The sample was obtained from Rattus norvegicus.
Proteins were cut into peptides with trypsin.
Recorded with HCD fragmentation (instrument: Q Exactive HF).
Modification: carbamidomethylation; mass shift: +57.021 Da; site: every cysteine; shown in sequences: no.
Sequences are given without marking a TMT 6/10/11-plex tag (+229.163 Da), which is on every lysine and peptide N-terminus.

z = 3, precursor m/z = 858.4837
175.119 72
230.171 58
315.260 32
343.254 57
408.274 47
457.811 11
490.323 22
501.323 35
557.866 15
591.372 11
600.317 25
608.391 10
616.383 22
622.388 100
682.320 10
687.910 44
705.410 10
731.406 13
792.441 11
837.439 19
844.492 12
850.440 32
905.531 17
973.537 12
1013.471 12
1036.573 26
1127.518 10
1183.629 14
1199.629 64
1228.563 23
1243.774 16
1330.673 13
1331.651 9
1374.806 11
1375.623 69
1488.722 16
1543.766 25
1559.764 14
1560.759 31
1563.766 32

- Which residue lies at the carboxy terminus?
  It is arginine (R).

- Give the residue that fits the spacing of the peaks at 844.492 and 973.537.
  Taking the difference yields 129.045, in agreement with glutamate (E), residue mass 129.043.

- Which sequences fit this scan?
  KLDVSIEMPEELDISQLR
ID confidence: 99%

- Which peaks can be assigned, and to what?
  b7^2+ = 622.39; y1 = 175.12; y10 = 1199.63; cleaved tag = 230.17; b3^2+ = 408.27; b8^2+ = 687.91; b5^2+ = 501.32; y10^2+ = 600.32; y5 = 616.38; b7 = 1243.77; b6^2+ = 557.87; y11 = 1330.67; y6 = 731.41; y8 = 973.54; y7 = 844.49; b4^2+ = 457.81; b10-NH3^2+ = 792.44; b8 = 1374.81
Looks chimeric with: IFTNSLMFGTSDR/2 at m/z 859.45, with b2 = 490.32; b3 = 591.37; y6 = 682.32; b4 = 705.41; b6 = 905.53; y9 = 1013.47; b7 = 1036.57; y10 = 1127.52; y11 = 1228.56; b12 = 1543.77